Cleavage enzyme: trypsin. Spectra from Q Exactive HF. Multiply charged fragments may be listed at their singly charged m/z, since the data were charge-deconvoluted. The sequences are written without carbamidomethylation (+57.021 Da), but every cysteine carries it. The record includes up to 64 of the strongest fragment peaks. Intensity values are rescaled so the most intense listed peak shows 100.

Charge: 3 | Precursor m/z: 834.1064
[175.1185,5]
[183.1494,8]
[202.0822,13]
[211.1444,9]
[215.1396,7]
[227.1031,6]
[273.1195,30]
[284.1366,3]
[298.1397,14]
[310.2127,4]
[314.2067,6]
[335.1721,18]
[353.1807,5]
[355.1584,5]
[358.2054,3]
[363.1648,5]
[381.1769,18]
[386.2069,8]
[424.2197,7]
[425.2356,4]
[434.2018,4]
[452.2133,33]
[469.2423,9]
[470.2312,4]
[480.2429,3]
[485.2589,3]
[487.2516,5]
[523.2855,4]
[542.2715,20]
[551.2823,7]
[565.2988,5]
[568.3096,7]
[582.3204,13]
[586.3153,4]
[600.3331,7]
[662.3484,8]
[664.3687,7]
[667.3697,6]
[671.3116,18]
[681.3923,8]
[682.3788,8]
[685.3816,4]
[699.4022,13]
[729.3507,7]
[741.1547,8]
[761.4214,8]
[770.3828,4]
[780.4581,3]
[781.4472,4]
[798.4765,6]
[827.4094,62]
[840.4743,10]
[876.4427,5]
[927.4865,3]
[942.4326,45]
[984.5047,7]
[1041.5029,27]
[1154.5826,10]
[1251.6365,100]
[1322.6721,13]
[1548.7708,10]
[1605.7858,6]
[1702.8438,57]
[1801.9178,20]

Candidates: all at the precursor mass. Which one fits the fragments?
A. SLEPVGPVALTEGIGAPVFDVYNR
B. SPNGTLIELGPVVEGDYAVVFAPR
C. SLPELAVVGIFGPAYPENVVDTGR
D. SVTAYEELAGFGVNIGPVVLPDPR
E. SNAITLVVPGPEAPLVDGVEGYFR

The answer is E.

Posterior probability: 0.99
Fragment annotation:
1251.6365	y11
827.4094	y7
1702.8438	y16
942.4326	y8
452.2133	PGPEA internal
273.1195	b3
1041.5029	y9
1801.9178	y17
542.2715	y4
671.3116	y5
381.1769	PGPE internal
298.1397	PEA internal
582.3204	b6-H2O
202.0822	b2
1322.6721	y12
699.4022	b7
1548.7708	y14
1154.5826	y10
469.2423	b5-H2O
211.1444	PL internal
183.1494	PL-CO internal
682.3788	b7-NH3
386.2069	b4
681.3923	b7-H2O
600.3331	b6
215.1396	IT internal
314.2067	TLV internal
227.1031	PE internal
798.4765	b8
1605.7858	y15
355.1584	GPEA internal
487.2516	b5
175.1185	y1
770.3828	y6
310.2127	PLV internal
781.4472	b8-NH3
780.4581	b8-H2O
358.2054	a4